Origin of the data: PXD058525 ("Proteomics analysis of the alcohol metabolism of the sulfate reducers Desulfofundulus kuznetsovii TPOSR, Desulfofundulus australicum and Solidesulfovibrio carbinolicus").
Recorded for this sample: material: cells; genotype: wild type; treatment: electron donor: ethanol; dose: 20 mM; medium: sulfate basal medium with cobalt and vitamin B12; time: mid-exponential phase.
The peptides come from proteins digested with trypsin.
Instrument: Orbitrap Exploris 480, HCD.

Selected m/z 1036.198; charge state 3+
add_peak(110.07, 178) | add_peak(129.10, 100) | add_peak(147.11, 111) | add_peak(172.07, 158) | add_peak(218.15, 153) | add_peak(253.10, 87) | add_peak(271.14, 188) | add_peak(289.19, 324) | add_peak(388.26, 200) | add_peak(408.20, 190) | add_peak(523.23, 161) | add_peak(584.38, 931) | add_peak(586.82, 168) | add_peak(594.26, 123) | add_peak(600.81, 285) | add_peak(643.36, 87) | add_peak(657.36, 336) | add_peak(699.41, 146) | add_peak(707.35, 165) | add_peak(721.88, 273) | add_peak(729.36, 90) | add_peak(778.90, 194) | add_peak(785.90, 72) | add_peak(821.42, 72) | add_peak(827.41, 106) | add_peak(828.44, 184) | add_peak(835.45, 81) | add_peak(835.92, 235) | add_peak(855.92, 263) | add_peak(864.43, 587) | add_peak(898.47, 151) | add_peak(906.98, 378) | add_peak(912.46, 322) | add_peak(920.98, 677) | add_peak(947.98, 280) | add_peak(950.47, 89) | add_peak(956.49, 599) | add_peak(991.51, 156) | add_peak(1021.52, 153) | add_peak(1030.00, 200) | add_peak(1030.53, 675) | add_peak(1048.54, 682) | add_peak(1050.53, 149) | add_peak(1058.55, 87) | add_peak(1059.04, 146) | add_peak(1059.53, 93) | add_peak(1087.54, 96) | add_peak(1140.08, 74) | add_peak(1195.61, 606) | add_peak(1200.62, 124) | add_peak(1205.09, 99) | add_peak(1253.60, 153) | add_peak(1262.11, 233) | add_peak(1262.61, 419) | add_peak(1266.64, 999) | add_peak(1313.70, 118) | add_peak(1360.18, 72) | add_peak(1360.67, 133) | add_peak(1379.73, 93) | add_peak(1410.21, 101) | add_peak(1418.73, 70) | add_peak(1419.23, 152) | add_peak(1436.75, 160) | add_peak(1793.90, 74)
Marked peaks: 147.11 = y1; 218.15 = y2; 289.19 = y3; 388.26 = y4; 584.38 = y6; 699.41 = y7; 828.44 = y8; 991.51 = y9; 1048.54 = y10; 1195.61 = y11; 1266.64 = y12; 1379.73 = y13; 1436.75 = y14; 1418.73 = y26^2; 172.07 = b2; 271.14 = b3; 408.20 = b4; 523.23 = b5; 594.26 = b6; 707.35 = b7; 835.45 = b8; 950.47 = b9; 1087.54 = b10; 1200.62 = b11; 600.81 = b11^2; 1313.70 = b12; 657.36 = b12^2; 721.88 = b13^2; 778.90 = b14^2; 835.92 = b15^2; 864.43 = b16^2; 920.98 = b17^2; 956.49 = b18^2; 1058.55 = b20^2; 1262.11 = b23^2; 129.10 = y1-18; 1410.21 = y26-17^2; 827.41 = b15-17^2; 855.92 = b16-17^2; 912.46 = b17-17^2; 947.98 = b18-17^2; 1021.52 = b19-17^2; 1253.60 = b23-17^2; 1030.53 = p-17^3; 253.10 = int. HD; 110.07 = immonium H; 1059.04 = b20^2 iso1; 1262.61 = b23^2 iso1; 1419.23 = y26^2 iso1
Proposed sequence: NGVHDALKDHLIENNGIAFGYEDPVVAAK
Est. probability: 99%
Formula: C138H212N38O44; Monoisotopic mass: 3105.5520 Da; Cleavages seen: 26 of 28; Protein match: Large ribosomal subunit protein uL10 (rplJ, A0A4P6HP54); Location: 64-92